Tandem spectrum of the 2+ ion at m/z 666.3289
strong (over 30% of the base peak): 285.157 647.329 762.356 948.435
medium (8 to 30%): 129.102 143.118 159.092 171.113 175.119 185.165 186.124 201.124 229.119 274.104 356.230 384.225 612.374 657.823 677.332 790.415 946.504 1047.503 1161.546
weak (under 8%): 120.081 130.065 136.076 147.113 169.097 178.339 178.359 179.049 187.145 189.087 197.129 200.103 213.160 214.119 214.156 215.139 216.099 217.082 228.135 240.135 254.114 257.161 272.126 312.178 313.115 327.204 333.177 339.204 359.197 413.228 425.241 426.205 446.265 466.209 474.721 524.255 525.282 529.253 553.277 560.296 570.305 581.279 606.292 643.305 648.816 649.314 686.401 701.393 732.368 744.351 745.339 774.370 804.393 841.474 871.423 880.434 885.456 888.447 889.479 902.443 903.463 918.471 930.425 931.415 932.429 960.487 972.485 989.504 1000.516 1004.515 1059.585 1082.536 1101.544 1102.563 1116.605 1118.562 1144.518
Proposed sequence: GLNVWDSFTHR
Match probability: 99%
Explained intensity: 61%; Bond coverage: 9 of 10; Neutral mass: 1330.643 Da; Order not shown by the fragments: G1-L2
Matched peaks:
ion	m/z
immonium F	120.081
a2	143.118
immonium W	159.092
b2	171.113
y1	175.119
NV-28 internal	186.124
NV internal	214.119
LN internal	228.135
a3	257.161
b3	285.157
y2	312.178
LNV internal	327.204
a4	356.230
b4	384.225
y3	413.228
y7-17^2	466.209
y7^2	474.721
y8^2	524.255
b5-17	553.277
y4	560.296
b5	570.305
y9^2	581.279
y5	647.329
precursor-17^2	657.823
y6-18	744.351
y6	762.356
y7-18	930.425
y7-17	931.415
y7	948.435
y8	1047.503
y9-17	1144.518
y9	1161.546

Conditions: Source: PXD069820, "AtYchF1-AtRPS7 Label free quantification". Sample origin: Arabidopsis thaliana. Recorded for this sample: material: whole seedlings; time: 11 days old. Proteolysis was carried out with trypsin. The mass spectrometer used was Orbitrap Fusion Lumos, with HCD as the fragmentation method.